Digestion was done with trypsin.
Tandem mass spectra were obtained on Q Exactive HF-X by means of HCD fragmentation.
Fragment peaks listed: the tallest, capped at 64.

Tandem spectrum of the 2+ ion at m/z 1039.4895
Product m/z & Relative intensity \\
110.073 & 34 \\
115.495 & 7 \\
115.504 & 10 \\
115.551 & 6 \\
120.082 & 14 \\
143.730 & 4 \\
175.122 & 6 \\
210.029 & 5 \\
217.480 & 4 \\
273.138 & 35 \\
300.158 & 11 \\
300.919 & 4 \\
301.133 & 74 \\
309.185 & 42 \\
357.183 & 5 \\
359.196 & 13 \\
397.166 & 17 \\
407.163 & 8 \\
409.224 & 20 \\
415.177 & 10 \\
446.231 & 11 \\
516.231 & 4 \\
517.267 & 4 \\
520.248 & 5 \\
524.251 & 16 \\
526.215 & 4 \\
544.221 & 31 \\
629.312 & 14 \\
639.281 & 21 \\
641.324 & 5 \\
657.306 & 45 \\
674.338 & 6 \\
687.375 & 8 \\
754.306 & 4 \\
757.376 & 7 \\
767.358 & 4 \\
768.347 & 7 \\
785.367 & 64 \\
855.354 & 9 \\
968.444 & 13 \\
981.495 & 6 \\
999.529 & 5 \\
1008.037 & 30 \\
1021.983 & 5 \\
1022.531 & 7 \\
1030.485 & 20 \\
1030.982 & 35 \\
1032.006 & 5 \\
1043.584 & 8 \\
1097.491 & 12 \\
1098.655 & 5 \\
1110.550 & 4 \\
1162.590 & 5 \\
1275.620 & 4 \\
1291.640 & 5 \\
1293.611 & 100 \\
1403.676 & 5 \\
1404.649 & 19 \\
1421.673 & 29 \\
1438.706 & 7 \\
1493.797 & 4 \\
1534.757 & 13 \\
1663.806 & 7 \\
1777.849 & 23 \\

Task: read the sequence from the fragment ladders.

Precursor m/z 1039.4895 at 2+ works out to 2076.964 Da neutral mass.

y ions, from the C-terminus, starting at water plus a proton (19.018):
y1 175.122: +156.104 = R
y3 409.224: +234.102 = a gap, perhaps A + Y, or F + S, or H + P
y4 524.251: +115.027 = D
y5 639.281: +115.030 = D
y6 754.306: +115.025 = D
y7 855.354: +101.048 = T
y8 968.444: +113.090 = L/I
y9 1097.491: +129.047 = E
y11 1293.611: +196.120 = a gap, perhaps P + V
y12 1421.673: +128.062 = Q
y13 1534.757: +113.084 = L/I
y14 1663.806: +129.049 = E
y15 1777.849: +114.043 = N
Step from the final y ion to the whole peptide (MH+): 300.12 = a gap, perhaps H + Y, or N + W

From a start of one proton (1.007), the b ions read from the N-terminal end:
b2 301.133: +300.126 = a gap, perhaps H + Y, or N + W
b3 415.177: +114.044 = N
b4 544.221: +129.044 = E
b5 657.306: +113.085 = L/I
b6 785.367: +128.061 = Q
b8 981.495: +196.128 = a gap, perhaps P + V

Putting the steps together: [gap 300.126]NELQ[gap 196.128]ELTDDD[gap 234.102]R. This is not a full sequence. Leu and Ile weigh the same, so both are written L.

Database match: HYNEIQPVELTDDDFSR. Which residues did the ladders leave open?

Gap 300.126 -> HY (300.122)
Gap 196.128 -> PV (196.121)
Gap 234.102 -> FS (234.100)
Its calculated mass is 2076.939 Da, and the precursor gives 2076.964.

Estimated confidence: high, 99%
Fragment ions: 175.12 -> y1 +R, 409.22 -> y3 +FS, 524.25 -> y4 +D, 639.28 -> y5 +D, 754.31 -> y6 +D, 855.35 -> y7 +T, 968.44 -> y8 +L, 1097.49 -> y9 +E, 1293.61 -> y11 +PV, 1421.67 -> y12 +Q, 1534.76 -> y13 +I, 1663.81 -> y14 +E, 1777.85 -> y15 +N, 301.13 -> b2 +HY, 415.18 -> b3 +N, 544.22 -> b4 +E, 657.31 -> b5 +I, 785.37 -> b6 +Q, 981.50 -> b8 +PV, 1404.65 -> y12-NH3, 397.17 -> b3-H2O, 526.22 -> b4-H2O, 767.36 -> b6-H2O, 768.35 -> b6-NH3, 273.14 -> a2, 629.31 -> a5, 757.38 -> a6, 1030.49 -> parent-H2O^2, 1030.98 -> parent-NH3^2, 357.18 -> internal-NEI, 407.16 -> internal-YNE, 520.25 -> internal-YNEI, 110.07 -> immonium H, 120.08 -> immonium F
Probable co-eluting peptide: AIDVNKFESM(ox)QIGLASPDK (2+), giving 300.16 -> b3, 359.20 -> y3, 446.23 -> y4, 517.27 -> y5, 687.38 -> y7, 1162.59 -> y11, 1291.64 -> y12, 1438.71 -> y13